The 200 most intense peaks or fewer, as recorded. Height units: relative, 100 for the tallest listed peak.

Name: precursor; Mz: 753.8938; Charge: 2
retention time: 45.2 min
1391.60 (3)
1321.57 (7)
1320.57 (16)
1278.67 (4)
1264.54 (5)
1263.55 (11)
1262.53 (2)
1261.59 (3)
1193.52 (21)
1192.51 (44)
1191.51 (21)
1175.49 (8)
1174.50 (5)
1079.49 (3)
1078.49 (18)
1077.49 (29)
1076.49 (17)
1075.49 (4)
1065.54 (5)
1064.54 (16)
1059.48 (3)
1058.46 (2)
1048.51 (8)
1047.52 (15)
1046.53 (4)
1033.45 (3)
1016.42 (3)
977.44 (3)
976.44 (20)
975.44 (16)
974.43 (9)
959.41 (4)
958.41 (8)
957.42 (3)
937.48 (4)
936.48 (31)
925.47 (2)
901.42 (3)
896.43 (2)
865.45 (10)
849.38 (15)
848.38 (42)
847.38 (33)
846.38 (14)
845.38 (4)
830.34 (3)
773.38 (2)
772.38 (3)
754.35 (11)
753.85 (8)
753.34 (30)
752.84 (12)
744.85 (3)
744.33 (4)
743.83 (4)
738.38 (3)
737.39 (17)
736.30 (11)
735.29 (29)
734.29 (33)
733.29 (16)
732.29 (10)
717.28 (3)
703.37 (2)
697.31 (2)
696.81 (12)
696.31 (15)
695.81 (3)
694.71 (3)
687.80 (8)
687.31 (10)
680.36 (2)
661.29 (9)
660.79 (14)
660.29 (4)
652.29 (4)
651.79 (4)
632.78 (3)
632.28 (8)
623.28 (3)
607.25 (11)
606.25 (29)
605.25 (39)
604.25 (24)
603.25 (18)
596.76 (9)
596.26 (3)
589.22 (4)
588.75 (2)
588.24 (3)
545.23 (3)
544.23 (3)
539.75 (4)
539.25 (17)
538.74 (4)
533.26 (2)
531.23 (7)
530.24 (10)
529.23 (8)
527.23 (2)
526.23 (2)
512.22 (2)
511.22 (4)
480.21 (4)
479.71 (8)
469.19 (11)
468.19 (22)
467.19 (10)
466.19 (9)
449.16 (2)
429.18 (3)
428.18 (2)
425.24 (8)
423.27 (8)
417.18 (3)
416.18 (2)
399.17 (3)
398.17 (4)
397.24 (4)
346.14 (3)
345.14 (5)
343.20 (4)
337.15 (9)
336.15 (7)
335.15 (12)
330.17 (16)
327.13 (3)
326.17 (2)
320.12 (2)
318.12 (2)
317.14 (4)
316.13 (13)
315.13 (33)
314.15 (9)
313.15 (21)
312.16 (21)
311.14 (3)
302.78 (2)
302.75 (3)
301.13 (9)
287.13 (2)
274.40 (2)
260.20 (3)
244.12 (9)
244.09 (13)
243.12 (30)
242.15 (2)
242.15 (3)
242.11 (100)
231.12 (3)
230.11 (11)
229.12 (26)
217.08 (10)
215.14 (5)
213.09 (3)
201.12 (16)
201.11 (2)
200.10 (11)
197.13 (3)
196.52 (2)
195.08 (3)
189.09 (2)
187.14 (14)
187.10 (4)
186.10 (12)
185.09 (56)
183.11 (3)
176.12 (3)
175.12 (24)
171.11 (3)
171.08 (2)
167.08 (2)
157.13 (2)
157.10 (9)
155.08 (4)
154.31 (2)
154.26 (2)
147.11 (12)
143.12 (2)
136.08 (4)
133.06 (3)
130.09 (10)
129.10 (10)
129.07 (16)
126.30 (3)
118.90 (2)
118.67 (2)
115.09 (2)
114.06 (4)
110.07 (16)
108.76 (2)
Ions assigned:
ion	m/z
y8	936.48
b2	229.12
b3-H2O	312.16
y6	737.39
a2	201.12
y9	1064.54
b3	330.17
y9-NH3	1047.52
y1	147.11
y1-NH3	130.09
y7	865.45
y1-H2O	129.10
b4-H2O	425.24
y3	423.27
y9 isotope	1065.54
imm. Y	136.08
y9-H2O	1046.53
y11	1278.67
y2	260.20
y5	680.36
Peptide: VETIQAQGQEYIK
Chance of being right: 0.99
Alternative assignments: none in contention
PTMs: none
Elemental formula: C66H107N17O23
Precursor mass error: +0.3 ppm
Explained intensity: 13%
Protein: Short stop, isoform H (shot, A1Z9J3)
Order not fixed by the main ion series: V1-E2, Q9-E10

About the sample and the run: Material from Drosophila melanogaster was analysed. Sample details: material: flight muscle. Enzyme used for proteolysis: trypsin. Mass spectrometer: Q Exactive HF. Fragmentation method: HCD.